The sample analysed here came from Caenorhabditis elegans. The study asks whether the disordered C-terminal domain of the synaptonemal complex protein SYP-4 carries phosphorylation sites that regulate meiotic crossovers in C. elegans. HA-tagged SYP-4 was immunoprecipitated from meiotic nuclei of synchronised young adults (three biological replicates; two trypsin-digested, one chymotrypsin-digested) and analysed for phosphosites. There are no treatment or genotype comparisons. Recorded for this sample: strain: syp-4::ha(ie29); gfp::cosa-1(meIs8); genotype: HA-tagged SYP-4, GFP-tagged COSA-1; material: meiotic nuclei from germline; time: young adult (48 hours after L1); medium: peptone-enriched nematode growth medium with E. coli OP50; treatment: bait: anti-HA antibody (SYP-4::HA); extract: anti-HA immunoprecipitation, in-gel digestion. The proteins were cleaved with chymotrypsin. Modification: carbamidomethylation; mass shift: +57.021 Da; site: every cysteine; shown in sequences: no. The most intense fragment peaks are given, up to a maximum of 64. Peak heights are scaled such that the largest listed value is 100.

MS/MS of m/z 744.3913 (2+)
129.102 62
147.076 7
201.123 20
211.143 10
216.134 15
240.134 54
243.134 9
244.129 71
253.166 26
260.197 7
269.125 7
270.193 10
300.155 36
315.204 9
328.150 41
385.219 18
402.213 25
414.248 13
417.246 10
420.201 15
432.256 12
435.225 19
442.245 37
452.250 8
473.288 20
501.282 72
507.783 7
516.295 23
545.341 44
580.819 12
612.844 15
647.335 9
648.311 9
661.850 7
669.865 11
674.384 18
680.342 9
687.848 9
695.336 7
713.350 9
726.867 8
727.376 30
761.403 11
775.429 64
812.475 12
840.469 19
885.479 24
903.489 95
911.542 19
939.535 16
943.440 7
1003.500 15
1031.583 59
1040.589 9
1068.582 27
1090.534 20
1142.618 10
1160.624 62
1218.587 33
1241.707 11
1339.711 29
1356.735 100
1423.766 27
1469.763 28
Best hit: LRQSNQLVERNM (99%)
Chemical formula: C60H106N22O20S
Precursor error: +0.4 ppm
Bonds covered: 10 of 11
Protein match: Synaptonemal complex protein 4 (syp-4, Q9N5K3)
Taxon: Caenorhabditis elegans
Peak labels:
- 253.166: b2-NH3+
- 270.193: b2+
- 420.201: y3+
- 612.844: b10++
- 648.311: y5+
- 669.865: b11++
- 687.848: y11++
- 761.403: y6+
- 812.475: a7+
- 840.469: b7+
- 911.542: a8+
- 939.535: b8+
- 1003.500: y8+
- 1040.589: a9+
- 1068.582: b9+
- 1090.534: y9+
- 1218.587: y10+